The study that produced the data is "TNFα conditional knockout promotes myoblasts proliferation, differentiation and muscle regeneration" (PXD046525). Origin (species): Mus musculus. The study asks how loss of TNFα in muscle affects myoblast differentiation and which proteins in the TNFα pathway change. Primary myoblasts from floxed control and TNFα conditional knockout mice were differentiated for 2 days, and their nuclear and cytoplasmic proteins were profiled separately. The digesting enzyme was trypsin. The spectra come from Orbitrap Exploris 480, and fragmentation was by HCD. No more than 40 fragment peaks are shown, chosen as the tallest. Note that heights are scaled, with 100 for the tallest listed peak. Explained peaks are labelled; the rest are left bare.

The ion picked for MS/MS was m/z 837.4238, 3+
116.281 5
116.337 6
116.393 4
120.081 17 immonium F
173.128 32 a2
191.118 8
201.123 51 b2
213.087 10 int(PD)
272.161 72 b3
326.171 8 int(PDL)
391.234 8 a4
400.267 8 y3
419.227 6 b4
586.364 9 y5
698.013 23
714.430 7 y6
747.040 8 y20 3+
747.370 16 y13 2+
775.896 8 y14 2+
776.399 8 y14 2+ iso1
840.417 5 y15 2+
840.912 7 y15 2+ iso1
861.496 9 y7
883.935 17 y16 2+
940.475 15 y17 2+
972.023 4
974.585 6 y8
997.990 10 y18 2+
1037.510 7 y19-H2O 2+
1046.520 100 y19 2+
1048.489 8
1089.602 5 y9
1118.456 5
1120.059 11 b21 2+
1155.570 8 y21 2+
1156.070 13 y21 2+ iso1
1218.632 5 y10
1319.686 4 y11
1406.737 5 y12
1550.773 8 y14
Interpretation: SLAFPDLSEGSSTEDLFQSVKPR
Match confidence: very high, 99%
Modified residues: none; Formula: C110H172N28O39; Species: Mus musculus; Precursor neutral mass: 2509.250 Da; Order not fixed by the main ion series: S1-L2, S19-V20, P22-R23